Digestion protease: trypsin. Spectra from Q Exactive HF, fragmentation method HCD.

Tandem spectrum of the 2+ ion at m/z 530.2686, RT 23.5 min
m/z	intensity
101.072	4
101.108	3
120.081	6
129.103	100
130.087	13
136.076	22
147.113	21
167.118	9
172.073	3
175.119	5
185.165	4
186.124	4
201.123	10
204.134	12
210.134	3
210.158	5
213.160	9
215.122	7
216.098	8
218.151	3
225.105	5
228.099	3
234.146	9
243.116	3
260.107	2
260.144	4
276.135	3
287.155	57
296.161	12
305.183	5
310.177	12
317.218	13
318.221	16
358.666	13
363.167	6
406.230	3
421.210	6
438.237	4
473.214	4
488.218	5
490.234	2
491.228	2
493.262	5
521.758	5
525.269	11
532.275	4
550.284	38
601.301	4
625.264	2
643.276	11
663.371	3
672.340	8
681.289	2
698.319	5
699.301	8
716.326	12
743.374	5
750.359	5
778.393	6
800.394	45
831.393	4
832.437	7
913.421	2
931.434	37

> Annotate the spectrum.
147.113 y1 +K | 310.177 y2 +Y | 438.237 y3 +Q | 525.269 y4 +S | 672.340 y5 +F | 743.374 y6 +A | 800.394 y7 +G | 931.434 y8 +M | 260.144 b2 +KM | 750.359 b7 | 913.421 b8 +Y | 129.103 y1-H2O | 130.087 y1-NH3 | 421.210 y3-NH3 | 243.116 b2-NH3 | 101.108 a1 | 521.758 precursor-NH3++ | 260.107 MGA internal | 276.135 GAF internal | 363.167 FSQ internal | 101.072 immonium Q | 120.081 immonium F | 136.076 immonium Y

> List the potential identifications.
KMGAFSQYK - 99%

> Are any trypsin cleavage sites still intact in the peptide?
Missed cleavage count: 1; located after K1.

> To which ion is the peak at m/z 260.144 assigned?
m/z 260.144 corresponds to b2, i.e. the first 2 residues (KM), charge 1+.

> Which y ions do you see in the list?
y1, y2, y3, y4, y5, y6, y7 and y8.